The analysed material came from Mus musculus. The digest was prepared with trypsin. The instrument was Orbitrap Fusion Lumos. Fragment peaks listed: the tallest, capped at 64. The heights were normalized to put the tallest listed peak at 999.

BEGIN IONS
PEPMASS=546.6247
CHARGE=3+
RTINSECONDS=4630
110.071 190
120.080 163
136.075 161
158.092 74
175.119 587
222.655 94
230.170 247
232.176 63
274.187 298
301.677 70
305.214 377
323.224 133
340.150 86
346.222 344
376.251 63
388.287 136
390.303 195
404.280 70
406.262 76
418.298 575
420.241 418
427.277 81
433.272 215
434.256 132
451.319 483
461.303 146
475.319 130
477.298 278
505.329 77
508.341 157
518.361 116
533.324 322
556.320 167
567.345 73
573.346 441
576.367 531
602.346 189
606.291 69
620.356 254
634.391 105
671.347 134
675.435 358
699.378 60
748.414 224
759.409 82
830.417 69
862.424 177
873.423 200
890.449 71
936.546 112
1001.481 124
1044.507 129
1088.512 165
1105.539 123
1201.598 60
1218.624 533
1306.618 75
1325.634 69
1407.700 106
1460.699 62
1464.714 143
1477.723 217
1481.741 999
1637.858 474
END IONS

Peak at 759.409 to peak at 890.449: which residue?
The distance between the peaks is 131.040, which fits the residue mass of methionine (M), 131.040.

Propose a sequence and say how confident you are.
[TMTpro]-DLSQMADELRR, 99%

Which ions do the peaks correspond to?
ion	m/z
y1-NH3	158.092
y1	175.119
y3++	222.655
cleaved tag	305.214
b1	420.241
y3-NH3	427.277
a2	505.329
b2	533.324
y4-NH3	556.320
y4	573.346
b3-H2O	602.346
b3	620.356
y5-NH3	671.347
b4	748.414
y6	759.409
b5-NH3	862.424
y7-NH3	873.423
y7	890.449
y8-NH3	1001.481
y9-NH3	1088.512
y9	1105.539
y10-NH3	1201.598
y10	1218.624
parent	1637.858

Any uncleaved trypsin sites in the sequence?
The peptide has 1, after R10.

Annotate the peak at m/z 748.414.
The signal at m/z 748.414 is annotated b4: the first 4 residues (DLSQ), charge 1+.

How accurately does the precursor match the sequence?
The calculated m/z equals 546.6249; accordingly, the error equals -0.3 ppm.